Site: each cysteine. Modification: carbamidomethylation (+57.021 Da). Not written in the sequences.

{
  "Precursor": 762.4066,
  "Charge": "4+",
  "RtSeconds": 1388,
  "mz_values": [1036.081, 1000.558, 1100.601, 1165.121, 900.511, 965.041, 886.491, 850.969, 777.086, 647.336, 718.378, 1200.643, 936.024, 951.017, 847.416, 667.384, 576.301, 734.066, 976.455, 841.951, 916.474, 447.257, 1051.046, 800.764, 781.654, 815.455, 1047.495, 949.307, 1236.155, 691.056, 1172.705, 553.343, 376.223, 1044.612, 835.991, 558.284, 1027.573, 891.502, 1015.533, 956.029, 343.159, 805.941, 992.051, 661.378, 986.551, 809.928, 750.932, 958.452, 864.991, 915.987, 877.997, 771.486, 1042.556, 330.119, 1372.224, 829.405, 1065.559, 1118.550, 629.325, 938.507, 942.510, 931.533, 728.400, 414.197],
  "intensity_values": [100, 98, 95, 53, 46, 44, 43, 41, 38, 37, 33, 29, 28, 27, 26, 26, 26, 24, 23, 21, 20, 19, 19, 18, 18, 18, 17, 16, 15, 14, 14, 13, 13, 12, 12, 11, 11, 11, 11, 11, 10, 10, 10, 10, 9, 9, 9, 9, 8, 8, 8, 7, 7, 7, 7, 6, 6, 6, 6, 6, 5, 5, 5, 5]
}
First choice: SIVPRPPPSLKKLQEEEAAEEAAEAAKSA (0.99)
Modified residues: none
Formula: C132H220N36O46
Theoretical neutral mass: 3045.5982 Da
Error: -0.3 ppm
Intensity explained: 73%
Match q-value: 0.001
Measured neutral mass: 3045.597 Da
Identified fragments: {"1036.081": "b19²⁺", "1000.558": "b18²⁺", "1100.601": "b20²⁺", "1165.121": "b21²⁺", "900.511": "b16²⁺", "965.041": "b17²⁺", "777.086": "b21³⁺", "647.336": "y7", "718.378": "y8", "1200.643": "b22²⁺", "847.416": "y9", "667.384": "b18³⁺", "576.301": "y6", "734.066": "b20³⁺", "976.455": "y10", "916.474": "y26³⁺", "447.257": "y5", "800.764": "b22³⁺", "1047.495": "y11", "1236.155": "b23²⁺", "691.056": "b19³⁺", "1172.705": "b11", "553.343": "b5", "376.223": "y4", "1044.612": "b10", "835.991": "b15²⁺", "558.284": "y6-H2O", "1027.573": "b10-NH3", "891.502": "b16-H2O²⁺", "956.029": "b17-H2O²⁺", "343.159": "AAEA internal", "992.051": "b18-NH3²⁺", "958.452": "y10-H2O", "771.486": "b14²⁺", "829.405": "y9-H2O", "1118.550": "y12", "629.325": "y7-H2O", "931.533": "b9"}

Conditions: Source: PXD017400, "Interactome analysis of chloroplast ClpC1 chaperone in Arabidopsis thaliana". The analysed material came from Arabidopsis thaliana. Recorded for this sample: material: rosette leaf, StrepTactin affinity eluate. Proteins were proteolysed with trypsin. MS instrument: Q Exactive.